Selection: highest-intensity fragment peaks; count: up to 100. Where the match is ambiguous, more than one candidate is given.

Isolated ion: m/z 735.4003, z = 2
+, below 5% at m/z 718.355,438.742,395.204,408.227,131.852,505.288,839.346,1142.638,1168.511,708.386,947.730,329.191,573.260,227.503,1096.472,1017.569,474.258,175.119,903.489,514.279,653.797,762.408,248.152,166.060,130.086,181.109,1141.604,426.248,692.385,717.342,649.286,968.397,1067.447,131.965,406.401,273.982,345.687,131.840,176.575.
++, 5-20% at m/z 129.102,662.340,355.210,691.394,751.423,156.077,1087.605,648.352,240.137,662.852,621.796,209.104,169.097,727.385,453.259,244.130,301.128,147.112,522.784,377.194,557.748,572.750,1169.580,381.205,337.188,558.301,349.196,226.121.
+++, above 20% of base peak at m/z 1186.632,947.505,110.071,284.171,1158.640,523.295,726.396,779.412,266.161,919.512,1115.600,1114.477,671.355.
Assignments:
147.11	y1+
284.17	y2+
355.21	y3+
426.25	y4+
523.30	y5+
691.39	y7+
453.26	b5+
708.39	b8+
779.41	b9+
438.74	b10++
947.51	b11+
474.26	b11++
522.78	b12++
1115.60	b13+
558.30	b13++
1186.63	b14+
662.34	b15++
129.10	y1-H2O+
130.09	y1-NH3+
266.16	y2-H2O+
648.35	y15-H2O++
345.69	b8-H2O++
381.21	b9-H2O++
514.28	b12-NH3++
751.42	a9+
919.51	a11+
1087.61	a13+
1158.64	a14+
726.40	p-H2O++
169.10	internal AP
181.11	internal AH-CO
209.10	internal AH
226.12	internal GAP
240.14	internal APA
337.19	internal APAP
377.19	internal PAAH
408.23	internal PAPAA
110.07	imm(H)
Match: RGAPAPASAPAPAAHK, 99%
PTMs: none; Molecular formula: C64H104N22O18; Theoretical neutral mass: 1468.7899 Da; Precursor error: -2.6 ppm; Bonds covered: 9 of 15; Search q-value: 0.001; Taxon: Bos taurus

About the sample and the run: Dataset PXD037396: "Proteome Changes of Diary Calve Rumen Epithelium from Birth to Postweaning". The sample is from Bos taurus. Sample conditions: strain: Holstein; material: rumen epithelium. The digestion used trypsin. Instrument used: Q Exactive HF. Fragmentation used: HCD.